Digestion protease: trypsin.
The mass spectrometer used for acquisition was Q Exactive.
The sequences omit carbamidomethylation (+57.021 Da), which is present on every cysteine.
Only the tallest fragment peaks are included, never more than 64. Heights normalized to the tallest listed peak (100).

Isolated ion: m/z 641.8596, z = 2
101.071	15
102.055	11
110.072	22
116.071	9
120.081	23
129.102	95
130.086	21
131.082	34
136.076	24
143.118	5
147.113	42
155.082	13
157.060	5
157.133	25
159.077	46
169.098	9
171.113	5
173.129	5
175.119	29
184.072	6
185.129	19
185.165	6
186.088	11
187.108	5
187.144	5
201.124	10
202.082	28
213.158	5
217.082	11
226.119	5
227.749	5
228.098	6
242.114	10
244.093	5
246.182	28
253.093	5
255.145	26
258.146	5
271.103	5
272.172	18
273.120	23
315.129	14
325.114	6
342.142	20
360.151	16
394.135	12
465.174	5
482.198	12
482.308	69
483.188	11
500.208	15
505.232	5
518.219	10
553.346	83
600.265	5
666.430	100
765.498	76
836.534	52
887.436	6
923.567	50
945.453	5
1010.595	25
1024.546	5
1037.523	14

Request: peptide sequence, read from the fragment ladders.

The precursor sits at m/z 641.8596 with charge 2+, so the neutral mass is 1281.705 Da.

y ladder from the C-terminus, baseline water + proton = 19.018:
y1 175.119: +156.101 = R
y2 272.172: +97.053 = P
y4 482.308: +210.136 = a mass that would fit L/I + P
y5 553.346: +71.038 = A
y6 666.430: +113.084 = L/I
y7 765.498: +99.068 = V
y8 836.534: +71.036 = A
y9 923.567: +87.033 = S
y10 1010.595: +87.028 = S
From the last y ion to the intact peptide (MH+): 272.12 = a gap, left open

b-ion ladder, read starting at the N-terminus, from a single proton (1.007):
b2 159.077: +158.070 = a mass that would fit A + S, or G + T
b3 273.120: +114.043 = N
b4 360.151: +87.031 = S
b6 518.219: +158.068 = a mass that would fit A + S, or G + T

That gives [158.070 Da]NSSAVLA[210.136 Da]PR; these steps do not settle the rest. I and L are not distinguished.

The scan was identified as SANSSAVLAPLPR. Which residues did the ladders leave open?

158.070 = SA (calculated 158.069)
210.136 = PL (calculated 210.137)
Calculated mass 1281.704 Da; observed 1281.705 Da.

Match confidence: very high
Peak assignments:
mz,ion
666.43,y6
553.35,y5
765.50,y7
482.31,y4
836.53,y8
923.57,y9
159.08,b2
131.08,a2
175.12,y1
202.08,internal NS
255.15,y2-NH3
1010.60,y10
157.13,internal LA-CO
273.12,b3
342.14,b4-H2O
185.13,internal LA
272.17,y2
360.15,b4
500.21,b6-H2O
186.09,internal AN
518.22,b6
169.10,internal AP
185.17,internal VL-CO
184.07,internal NS-H2O
171.11,internal AV
258.15,internal SAV
143.12,internal AV-CO
213.16,internal VL
600.27,b7-NH3